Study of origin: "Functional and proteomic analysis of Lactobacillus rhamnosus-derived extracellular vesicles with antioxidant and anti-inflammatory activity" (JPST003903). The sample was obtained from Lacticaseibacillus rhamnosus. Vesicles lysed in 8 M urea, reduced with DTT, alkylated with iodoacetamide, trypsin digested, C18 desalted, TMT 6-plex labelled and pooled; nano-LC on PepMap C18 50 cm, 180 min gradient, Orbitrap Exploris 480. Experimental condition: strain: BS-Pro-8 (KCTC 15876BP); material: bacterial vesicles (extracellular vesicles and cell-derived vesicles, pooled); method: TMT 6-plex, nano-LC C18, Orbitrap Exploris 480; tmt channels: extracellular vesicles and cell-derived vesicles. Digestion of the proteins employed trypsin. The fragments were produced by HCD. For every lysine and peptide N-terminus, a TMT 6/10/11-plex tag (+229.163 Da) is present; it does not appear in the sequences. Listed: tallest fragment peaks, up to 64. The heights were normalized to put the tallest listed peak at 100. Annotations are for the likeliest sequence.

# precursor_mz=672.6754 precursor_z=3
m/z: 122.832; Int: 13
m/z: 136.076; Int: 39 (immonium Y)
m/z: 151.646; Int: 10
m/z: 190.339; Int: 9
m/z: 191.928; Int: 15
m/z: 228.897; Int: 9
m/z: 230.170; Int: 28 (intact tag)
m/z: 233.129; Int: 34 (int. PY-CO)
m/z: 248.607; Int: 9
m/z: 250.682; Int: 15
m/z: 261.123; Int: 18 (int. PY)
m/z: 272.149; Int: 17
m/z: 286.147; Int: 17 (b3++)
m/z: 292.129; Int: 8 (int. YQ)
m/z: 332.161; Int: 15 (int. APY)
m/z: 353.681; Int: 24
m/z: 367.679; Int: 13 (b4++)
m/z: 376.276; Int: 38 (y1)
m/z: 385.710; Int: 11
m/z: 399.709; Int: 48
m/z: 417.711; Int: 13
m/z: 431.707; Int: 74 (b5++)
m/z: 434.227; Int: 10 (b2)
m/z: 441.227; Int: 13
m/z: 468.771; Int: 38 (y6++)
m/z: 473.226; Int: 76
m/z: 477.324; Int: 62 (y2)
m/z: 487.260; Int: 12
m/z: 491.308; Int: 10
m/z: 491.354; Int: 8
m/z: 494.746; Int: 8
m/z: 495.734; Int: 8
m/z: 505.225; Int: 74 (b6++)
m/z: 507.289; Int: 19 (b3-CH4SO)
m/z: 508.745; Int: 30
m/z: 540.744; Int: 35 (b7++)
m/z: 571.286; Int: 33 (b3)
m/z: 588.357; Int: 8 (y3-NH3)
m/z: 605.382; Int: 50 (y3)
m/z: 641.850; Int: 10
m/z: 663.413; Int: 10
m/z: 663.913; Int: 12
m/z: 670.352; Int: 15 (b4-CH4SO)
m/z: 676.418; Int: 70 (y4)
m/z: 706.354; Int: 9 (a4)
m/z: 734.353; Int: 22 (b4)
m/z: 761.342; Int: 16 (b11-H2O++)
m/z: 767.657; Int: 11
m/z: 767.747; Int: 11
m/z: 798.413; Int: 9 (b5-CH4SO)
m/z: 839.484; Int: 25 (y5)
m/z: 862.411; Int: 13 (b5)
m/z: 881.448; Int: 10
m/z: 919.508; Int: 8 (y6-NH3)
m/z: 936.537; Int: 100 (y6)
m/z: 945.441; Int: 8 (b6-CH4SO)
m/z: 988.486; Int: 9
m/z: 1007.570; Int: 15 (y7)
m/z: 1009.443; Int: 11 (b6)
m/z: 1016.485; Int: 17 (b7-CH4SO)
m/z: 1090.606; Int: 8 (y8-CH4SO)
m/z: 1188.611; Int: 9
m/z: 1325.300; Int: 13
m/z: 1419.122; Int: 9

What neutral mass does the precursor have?
Take the m/z, subtract 1.00728, multiply what remains by 3, and you get 2015.004 Da.

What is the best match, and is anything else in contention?
- GM(ox)HYQM(ox)APYAQTK (confidence 0.99)